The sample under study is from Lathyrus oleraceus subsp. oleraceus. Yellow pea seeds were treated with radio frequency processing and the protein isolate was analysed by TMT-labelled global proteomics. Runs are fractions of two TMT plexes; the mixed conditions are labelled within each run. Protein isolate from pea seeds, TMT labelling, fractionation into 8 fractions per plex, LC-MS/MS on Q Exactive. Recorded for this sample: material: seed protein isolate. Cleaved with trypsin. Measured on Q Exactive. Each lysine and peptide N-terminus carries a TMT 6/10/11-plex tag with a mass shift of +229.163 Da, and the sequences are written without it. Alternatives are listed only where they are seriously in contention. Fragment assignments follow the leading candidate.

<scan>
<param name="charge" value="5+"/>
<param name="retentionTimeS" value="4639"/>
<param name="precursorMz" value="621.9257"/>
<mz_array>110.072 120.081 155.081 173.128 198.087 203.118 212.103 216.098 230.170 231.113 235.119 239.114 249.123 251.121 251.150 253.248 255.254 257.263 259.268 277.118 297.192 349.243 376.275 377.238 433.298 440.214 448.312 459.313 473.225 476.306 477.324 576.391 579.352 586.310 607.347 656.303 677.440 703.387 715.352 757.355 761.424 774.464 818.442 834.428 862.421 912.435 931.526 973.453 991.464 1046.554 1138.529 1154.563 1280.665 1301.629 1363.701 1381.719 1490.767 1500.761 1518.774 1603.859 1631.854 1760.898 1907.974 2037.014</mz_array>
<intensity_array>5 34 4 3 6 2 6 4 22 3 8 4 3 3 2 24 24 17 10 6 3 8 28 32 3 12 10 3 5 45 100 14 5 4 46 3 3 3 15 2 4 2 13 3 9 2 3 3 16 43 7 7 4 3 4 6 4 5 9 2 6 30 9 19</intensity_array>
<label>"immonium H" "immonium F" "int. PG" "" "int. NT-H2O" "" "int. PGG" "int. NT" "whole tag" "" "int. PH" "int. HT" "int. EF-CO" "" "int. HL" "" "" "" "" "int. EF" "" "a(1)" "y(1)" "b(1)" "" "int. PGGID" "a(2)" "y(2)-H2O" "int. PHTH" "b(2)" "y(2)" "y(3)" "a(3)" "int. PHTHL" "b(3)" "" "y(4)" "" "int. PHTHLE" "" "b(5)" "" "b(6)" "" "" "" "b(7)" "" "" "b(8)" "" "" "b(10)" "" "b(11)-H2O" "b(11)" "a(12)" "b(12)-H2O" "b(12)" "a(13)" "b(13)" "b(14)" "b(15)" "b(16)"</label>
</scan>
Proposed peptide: FVMPGGIDPHTHLEFEFMNTVTK (secure)
Modifications: only the fixed ones; Elemental formula: C137[13C]8H219N31[15N]2O38S2; Mass error: +1.7 ppm; Intensity explained: 80%; Backbone bonds with an ion: 18 of 22; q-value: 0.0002